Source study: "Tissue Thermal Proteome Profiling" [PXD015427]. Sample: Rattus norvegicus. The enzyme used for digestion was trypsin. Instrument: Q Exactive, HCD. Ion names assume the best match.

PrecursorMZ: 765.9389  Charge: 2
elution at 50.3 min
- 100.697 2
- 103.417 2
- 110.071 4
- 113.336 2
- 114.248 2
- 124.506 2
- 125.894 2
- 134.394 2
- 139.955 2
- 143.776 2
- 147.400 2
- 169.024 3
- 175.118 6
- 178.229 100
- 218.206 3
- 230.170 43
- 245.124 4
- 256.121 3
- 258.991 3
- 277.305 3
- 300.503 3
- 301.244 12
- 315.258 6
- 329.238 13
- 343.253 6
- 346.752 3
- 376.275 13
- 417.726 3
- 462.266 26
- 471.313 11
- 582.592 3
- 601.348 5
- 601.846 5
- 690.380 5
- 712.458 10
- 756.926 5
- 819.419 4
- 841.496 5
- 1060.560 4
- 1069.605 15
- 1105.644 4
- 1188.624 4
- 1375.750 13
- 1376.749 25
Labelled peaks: 175.118: y(1) +R | 462.266: y(4) +LSS | 690.380: y(6) +LD | 819.419: y(7) +E | 1060.560: y(9) +LQ | 1188.624: y(10) +Q | 343.253: b(1) +[+229.1629]-L | 471.313: b(2) +Q | 712.458: b(4) +LQ | 841.496: b(5) +E | 1069.605: b(7) +LD | 245.124: y(2)-NH3 | 315.258: a(1) | 756.926: p-H2O^2 | 230.170: cleaved tag
Candidates, best first:
1. [+229.1629]-LQLQELDLSSR, 99%
Error: +1.1 ppm; Matched intensity: 39%; Bond coverage: 6 of 10; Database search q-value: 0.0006; Protein: Centromere protein F (Cenpf, E9PT83); Stretches of unproven order: L3-Q4, L6-D7, L8-S10